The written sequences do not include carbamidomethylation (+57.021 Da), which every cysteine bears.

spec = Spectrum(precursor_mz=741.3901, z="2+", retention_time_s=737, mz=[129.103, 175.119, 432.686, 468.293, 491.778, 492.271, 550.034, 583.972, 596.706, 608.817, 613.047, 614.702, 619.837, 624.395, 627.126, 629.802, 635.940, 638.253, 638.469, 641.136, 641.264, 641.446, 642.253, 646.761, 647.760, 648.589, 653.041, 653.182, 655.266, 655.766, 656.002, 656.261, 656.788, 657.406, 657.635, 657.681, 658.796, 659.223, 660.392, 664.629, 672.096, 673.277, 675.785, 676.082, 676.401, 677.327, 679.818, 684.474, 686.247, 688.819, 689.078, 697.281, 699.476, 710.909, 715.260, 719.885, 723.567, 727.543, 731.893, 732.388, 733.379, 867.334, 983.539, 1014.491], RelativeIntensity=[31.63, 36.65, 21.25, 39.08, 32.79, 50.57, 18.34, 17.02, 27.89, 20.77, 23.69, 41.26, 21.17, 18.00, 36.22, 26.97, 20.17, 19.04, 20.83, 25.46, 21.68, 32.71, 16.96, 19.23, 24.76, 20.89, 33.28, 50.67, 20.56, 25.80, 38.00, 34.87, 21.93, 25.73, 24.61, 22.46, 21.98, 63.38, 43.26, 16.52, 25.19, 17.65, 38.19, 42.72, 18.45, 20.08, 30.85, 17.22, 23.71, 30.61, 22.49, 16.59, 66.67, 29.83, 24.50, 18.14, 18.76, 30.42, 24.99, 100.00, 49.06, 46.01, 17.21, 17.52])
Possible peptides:
1) KSAPDTQ(+0.98)ERPPVR [0.60]
Precursor neutral mass: 1480.766 Da
Matched peaks: y1 at 175.12, y4 at 468.29, y8++ at 492.27, y5 at 624.40, precursor-H2O++ at 732.39, y8 at 983.54, b9 at 1014.49

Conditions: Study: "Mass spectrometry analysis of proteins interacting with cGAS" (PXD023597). The sample originates from Homo sapiens. Experimental condition: strain: HEK293A; material: cell lysate immunoprecipitate; extract: S-protein agarose pull-down, SDS-PAGE gel slices, trypsin digest. The digest was prepared with trypsin. Setup: LTQ Orbitrap Elite, HCD.